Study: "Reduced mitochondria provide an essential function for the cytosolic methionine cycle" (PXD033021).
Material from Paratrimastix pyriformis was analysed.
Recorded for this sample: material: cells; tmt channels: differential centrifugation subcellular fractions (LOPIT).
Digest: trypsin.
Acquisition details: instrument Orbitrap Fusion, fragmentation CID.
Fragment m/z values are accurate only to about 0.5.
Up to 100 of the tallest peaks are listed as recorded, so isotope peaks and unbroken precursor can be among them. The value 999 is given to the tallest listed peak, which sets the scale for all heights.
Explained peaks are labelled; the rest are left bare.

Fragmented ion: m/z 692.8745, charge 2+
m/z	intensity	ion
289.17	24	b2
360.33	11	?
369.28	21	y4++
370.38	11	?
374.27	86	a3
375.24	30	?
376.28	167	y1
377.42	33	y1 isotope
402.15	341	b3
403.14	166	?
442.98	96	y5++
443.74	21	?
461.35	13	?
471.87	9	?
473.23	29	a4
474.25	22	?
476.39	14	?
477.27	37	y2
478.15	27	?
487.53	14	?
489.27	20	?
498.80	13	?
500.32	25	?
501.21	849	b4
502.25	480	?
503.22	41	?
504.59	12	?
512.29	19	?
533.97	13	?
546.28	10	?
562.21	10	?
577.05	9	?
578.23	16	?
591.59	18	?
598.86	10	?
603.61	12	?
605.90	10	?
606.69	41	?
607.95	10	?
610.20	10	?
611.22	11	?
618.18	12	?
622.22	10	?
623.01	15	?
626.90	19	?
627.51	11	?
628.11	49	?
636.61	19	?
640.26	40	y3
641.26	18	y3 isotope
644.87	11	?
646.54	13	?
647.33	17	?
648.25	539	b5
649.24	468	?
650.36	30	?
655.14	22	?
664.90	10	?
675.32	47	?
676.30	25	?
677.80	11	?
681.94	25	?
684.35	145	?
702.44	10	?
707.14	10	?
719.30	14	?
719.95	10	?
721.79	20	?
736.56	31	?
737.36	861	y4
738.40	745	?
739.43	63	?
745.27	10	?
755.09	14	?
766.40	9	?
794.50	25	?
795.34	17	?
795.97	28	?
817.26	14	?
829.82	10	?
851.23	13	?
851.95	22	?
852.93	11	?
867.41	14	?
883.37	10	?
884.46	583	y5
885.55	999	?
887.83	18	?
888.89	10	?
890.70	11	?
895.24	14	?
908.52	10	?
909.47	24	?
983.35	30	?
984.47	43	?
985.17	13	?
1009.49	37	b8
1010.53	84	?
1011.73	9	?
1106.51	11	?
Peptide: [Acetyl]-MDLVFPYTK[TMT6plex]
Probability: 0.99
PTMs: acetylation on the N-terminus and a TMT 6/10/11-plex tag on K9 | Elemental formula: C63[13C]4H102N11[15N]O17S | Theoretical neutral mass: 1383.7311 Da | Precursor error: +2.4 ppm | Cleavages seen: 7 of 8 | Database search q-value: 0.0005 | Protein's organism: Paratrimastix pyriformis | Neutral mass: 1383.734 Da | Order taken from the database: M1-D2